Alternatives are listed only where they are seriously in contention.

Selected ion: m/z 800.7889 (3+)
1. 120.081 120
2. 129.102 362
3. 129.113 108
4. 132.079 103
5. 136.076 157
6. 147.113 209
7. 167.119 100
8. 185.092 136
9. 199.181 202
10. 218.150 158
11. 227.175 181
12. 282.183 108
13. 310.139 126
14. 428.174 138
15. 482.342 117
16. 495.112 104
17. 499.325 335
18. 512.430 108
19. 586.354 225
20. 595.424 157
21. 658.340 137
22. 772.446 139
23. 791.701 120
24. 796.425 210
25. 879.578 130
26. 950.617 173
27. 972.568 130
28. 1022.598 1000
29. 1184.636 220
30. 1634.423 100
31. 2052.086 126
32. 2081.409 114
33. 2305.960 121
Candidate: LLVRLPSQDPPPDTVSVSPALAK
Est. probability: 99%
Monoisotopic mass: 2399.3424 Da
Cleavages seen: 11 of 22
Order not fixed by the main ion series: V3-R4, P6-D9, P12-D13, T14-V15, S16-V17, P19-L21
Peak identities:
m/z 147.113: y1
m/z 218.150: y2
m/z 499.325: y5
m/z 586.354: y6
m/z 772.446: y8
m/z 972.568: y10
m/z 1184.636: y12
m/z 227.175: b2
m/z 482.342: b4
m/z 595.424: b5
m/z 1022.598: b9
m/z 129.102: y1-H2O
m/z 2052.086: b20-H2O
m/z 199.181: a2
m/z 185.092: int(PS)
m/z 282.183: int(PAL)
m/z 310.139: int(DPP)
m/z 428.174: int(PSQD)
m/z 129.113: immonium R

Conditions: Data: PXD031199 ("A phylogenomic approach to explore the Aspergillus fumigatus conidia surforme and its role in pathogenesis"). Proteins were digested with trypsin. The instrument was Q Exactive HF.